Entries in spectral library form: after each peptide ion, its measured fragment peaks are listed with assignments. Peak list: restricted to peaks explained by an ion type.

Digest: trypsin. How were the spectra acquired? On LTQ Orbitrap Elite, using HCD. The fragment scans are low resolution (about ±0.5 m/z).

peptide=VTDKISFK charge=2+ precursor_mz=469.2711
120.0   18 immonium F
129.1   72 y1-H2O
147.1   56 y1
173.2   43 a2
183.1   11 b2-H2O
201.1   29 b2
294.1   14 y2
369.2   18 y6++
381.2   34 y3
419.9   100 y7++
444.3   13 b4
460.5   51 precursor-H2O++
494.3   19 y4
557.4   11 b5
622.4   32 y5
737.5   62 y6
738.5   31 y6 isotope
838.5   71 y7
839.5   41 y7 isotope
Reliability: 0.99

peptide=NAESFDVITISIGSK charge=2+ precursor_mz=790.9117
158.0   60 a2
186.1   100 b2
291.2   31 y3
298.1   40 b3-NH3
315.1   65 b3
404.3   31 y4
491.4   67 y5
517.2   29 y10++
604.4   52 y6
705.4   35 y7
763.4   37 b7
818.5   74 y8
917.7   29 y9
1032.6   54 y10
1033.7   29 y10 isotope
1179.7   42 y11
1266.7   80 y12
1267.8   32 y12 isotope
1395.7   35 y13
Reliability: 0.99

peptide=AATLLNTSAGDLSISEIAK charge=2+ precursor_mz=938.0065
226.1   38 b3-H2O
244.1   70 b3
331.3   19 y3
339.2   85 b4-H2O
357.2   50 b4
442.3   30 a5 or y4-H2O
452.3   32 b5-H2O
453.2   13 b5-H2O isotope
470.4   25 b5
547.4   62 y5
660.4   40 y6
667.5   14 b7-H2O
685.4   22 b7
747.5   34 y7
754.4   16 b8-H2O
860.5   44 y8
975.7   14 y9
1032.6   67 y10
1033.6   37 y10 isotope
1103.7   53 y11
1104.6   15 y11 isotope
1190.7   69 y12
1191.7   43 y12 isotope
1291.7   57 y13
1292.7   29 y13 isotope
1387.7   21 y14-H2O or a15
1388.7   27 y14-NH3
1389.8   24 y14-NH3 isotope
1405.8   100 y14
1406.9   57 y14 isotope
1501.8   13 y15-NH3
1518.9   37 y15
1520.0   22 y15 isotope
Reliability: 0.99

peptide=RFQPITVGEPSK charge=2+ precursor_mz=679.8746
129.1   18 a1 or y1-H2O
147.1   23 y1
216.1   7 y2-H2O
234.2   20 y2
313.2   18 y3-H2O
331.2   92 y3
372.2   7 b6++
432.3   15 b3
442.3   9 y4-H2O
501.4   6 a4
511.4   7 b4-H2O
517.2   16 y5
616.4   6 y6
642.4   13 b5
671.0   45 precursor-H2O++
717.4   9 y7
743.4   16 b6
813.5   6 y8-NH3
842.5   11 b7
843.5   5 b7 isotope
899.5   17 b8
900.4   6 b8 isotope
927.6   10 y9
1000.6   30 a9
1011.6   6 b9-NH3
1028.6   100 b9
1029.6   57 b9 isotope
1212.7   9 b11
Reliability: 0.99